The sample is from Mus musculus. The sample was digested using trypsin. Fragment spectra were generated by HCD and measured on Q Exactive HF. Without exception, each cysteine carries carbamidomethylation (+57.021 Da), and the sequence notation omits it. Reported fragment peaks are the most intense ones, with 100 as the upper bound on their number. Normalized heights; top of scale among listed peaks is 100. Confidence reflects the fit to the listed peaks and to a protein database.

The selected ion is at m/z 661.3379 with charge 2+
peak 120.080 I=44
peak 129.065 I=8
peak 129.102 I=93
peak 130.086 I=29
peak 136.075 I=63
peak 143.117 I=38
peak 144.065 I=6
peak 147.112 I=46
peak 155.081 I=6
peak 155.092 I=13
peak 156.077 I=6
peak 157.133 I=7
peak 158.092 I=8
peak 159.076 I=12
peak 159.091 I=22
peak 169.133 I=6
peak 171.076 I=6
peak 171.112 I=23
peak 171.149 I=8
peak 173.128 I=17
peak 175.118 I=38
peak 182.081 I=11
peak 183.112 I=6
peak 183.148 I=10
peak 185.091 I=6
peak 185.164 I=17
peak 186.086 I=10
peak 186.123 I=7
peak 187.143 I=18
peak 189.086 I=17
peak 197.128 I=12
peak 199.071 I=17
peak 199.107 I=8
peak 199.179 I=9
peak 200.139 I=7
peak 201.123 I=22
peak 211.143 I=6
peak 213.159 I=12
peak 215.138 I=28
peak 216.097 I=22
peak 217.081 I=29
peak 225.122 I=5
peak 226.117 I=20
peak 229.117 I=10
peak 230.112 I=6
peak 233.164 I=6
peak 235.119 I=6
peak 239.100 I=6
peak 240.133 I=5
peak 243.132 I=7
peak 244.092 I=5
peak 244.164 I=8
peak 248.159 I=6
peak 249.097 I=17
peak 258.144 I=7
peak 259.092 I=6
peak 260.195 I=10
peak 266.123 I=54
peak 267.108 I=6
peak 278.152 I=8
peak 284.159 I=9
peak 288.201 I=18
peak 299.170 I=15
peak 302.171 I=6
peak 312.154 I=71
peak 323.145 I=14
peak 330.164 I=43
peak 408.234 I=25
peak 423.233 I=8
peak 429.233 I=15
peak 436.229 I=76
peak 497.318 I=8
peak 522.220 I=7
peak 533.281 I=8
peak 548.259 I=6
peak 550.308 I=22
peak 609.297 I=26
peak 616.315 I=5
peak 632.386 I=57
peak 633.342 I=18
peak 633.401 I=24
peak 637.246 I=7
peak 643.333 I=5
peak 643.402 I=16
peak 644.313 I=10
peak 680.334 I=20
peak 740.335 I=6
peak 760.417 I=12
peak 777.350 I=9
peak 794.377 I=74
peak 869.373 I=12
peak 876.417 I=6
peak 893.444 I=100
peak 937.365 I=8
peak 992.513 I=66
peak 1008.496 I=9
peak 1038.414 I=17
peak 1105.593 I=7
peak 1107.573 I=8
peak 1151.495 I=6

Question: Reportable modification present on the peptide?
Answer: Negative.

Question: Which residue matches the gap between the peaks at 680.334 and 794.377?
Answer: The separation is 114.043, consistent with asparagine (N) at residue mass 114.043.

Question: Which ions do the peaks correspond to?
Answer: imm. F (120.080); y1-NH3 (158.092); y1 (175.118); a2 (189.086); b2-H2O (199.071); b2 (217.081); a3 (302.171); b3-H2O (312.154); b3 (330.164); y3 (423.233); b4 (429.233); y5 (609.297); y6 (680.334); y7-NH3 (777.350); y7 (794.377); y8-NH3 (876.417); y8 (893.444); y9 (992.513); y10 (1105.593)

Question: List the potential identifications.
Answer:
* DTIVVNAGETFR (0.99)

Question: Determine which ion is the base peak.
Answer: m/z 893.444 is labelled y8, which refers to the last 8 residues (VNAGETFR), charge 1+.

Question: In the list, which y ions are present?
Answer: y1, y3, y5, y6, y7, y8, y9 and y10.

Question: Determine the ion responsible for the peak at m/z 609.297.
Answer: mz=609.297; ion=y5; description=the last 5 residues (GETFR), charge 1+

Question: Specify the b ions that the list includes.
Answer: b2, b3 and b4.